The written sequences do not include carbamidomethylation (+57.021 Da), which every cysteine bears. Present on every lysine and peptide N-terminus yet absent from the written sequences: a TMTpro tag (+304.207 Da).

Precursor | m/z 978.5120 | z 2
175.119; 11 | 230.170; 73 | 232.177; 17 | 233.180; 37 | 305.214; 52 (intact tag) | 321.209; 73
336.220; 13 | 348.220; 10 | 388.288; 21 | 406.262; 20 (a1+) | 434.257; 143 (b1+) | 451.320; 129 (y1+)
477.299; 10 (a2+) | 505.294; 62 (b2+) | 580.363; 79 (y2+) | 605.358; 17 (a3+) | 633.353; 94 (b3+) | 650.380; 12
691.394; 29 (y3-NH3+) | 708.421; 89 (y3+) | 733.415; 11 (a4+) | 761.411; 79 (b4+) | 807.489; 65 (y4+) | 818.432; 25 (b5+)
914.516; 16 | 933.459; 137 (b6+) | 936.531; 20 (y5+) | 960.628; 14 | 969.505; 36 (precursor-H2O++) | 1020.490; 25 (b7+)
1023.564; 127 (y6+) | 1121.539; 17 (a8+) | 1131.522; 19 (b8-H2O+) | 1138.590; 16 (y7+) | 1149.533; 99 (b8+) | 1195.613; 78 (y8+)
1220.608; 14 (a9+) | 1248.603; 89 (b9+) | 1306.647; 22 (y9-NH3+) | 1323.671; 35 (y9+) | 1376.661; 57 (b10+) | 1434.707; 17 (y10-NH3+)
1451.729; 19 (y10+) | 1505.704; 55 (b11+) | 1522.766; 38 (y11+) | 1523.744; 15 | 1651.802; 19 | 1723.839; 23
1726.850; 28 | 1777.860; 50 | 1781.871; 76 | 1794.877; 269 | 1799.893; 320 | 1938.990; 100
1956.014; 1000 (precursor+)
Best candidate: EAQQGDSEVQEK (0.99)
Calculated monoisotopic mass: 1955.0093 Da; Precursor mass error: +0.1 ppm; Backbone bonds with an ion: 11 of 11

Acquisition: Sample source (organism): Python bivittatus. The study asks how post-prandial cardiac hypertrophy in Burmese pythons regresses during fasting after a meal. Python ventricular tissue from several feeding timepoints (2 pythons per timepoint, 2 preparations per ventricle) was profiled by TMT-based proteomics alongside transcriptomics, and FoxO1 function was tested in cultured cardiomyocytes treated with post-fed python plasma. Sample details: material: heart ventricle tissue; mixed: pooled feeding timepoints (TMT multiplex). The proteins were cleaved with trypsin. Mass spectrometer: Q Exactive HF-X. Fragment peaks have been charge-reduced to 1+ wherever their charge could be determined.